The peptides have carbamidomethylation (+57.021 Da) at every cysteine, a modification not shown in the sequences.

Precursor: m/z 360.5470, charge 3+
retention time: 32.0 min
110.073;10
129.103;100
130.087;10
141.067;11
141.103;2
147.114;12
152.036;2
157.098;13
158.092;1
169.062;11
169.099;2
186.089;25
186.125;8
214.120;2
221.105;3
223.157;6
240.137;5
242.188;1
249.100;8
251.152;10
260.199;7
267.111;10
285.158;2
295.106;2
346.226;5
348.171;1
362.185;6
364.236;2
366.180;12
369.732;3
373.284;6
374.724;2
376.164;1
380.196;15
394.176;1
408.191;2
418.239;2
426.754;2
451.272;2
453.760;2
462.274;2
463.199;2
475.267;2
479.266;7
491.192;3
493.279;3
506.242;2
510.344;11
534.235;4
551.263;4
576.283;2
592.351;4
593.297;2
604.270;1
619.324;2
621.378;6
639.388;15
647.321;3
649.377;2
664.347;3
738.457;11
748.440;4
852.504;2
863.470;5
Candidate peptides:
#1 GVANVEHILK (confident)
Monoisotopic mass: 1078.6135 Da; Mass error: +5.2 ppm; Share of listed intensity explained: 77%; Backbone bonds with an ion: 8 of 9; From protein: Cytosolic 5'-nucleotidase 3A (NT5C3A, Q9H0P0); Location: 287-296; Measured neutral mass: 1078.619 Da
What each peak is: 129.103 -> a2, 186.089 -> AN internal, 639.388 -> y5, 380.196 -> EHI internal, 157.098 -> b2, 366.180 -> VEH internal, 147.114 -> y1, 738.457 -> y6, 510.344 -> y4, 130.087 -> y1-NH3, 267.111 -> EH internal, 110.073 -> imm. H, 251.152 -> HI internal, 249.100 -> EH-H2O internal, 186.125 -> NV-CO internal, 479.266 -> VEHI internal, 260.199 -> y2, 223.157 -> HI-CO internal, 373.284 -> y3, 362.185 -> EHI-H2O internal, 621.378 -> y5-H2O, 493.279 -> EHIL internal, 369.732 -> y6^2, 285.158 -> VAN internal, 426.754 -> y7^2, 453.760 -> y8-NH3^2, 364.236 -> HIL internal, 418.239 -> y7-NH3^2, 462.274 -> y8^2, 852.504 -> y7, 214.120 -> NV internal, 158.092 -> AN-CO internal, 348.171 -> VEH-H2O internal, 242.188 -> y2-H2O

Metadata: The sample derives from Homo sapiens. For these spectra the fragmentation method was HCD.